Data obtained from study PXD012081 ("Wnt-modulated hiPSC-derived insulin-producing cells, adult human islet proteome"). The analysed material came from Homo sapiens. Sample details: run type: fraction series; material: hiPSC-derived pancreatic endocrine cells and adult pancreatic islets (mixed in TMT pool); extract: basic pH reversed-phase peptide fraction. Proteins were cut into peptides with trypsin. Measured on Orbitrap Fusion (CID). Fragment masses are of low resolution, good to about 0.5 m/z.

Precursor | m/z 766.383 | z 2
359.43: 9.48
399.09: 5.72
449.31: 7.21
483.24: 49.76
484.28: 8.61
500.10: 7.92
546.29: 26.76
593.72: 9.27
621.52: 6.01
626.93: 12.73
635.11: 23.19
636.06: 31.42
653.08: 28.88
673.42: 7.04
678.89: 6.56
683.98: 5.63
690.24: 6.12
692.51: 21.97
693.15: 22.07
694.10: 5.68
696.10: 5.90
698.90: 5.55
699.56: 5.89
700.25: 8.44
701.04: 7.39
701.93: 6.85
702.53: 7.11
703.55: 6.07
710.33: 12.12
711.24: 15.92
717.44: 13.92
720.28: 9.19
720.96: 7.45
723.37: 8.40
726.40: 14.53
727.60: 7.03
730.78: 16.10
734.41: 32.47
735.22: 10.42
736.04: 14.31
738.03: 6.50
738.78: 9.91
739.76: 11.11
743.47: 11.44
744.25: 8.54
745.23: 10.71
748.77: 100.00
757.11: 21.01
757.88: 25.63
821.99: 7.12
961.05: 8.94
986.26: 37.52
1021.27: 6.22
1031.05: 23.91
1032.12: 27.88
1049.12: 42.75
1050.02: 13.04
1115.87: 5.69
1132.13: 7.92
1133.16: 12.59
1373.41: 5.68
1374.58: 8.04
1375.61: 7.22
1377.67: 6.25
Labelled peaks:
m/z 483.24: y(5)
m/z 484.28: y(5) iso1
m/z 546.29: b(4)
m/z 720.28: b(6)
m/z 757.11: prec-H2O++
m/z 986.26: y(10)
m/z 1049.12: b(9)
m/z 1050.02: b(9) iso1
Plausible peptides:
1. (tmt)-GGSDSSLSEPGPGR (confidence 90%)
Formula: C59[13C]4H103N18[15N]O25
Theoretical neutral mass: 1530.7477 Da
Explained intensity: 22%
Backbone bonds with an ion: 3 of 13
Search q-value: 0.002
Protein: Nesprin-1 (SYNE1, Q8NF91)
Protein's organism: Homo sapiens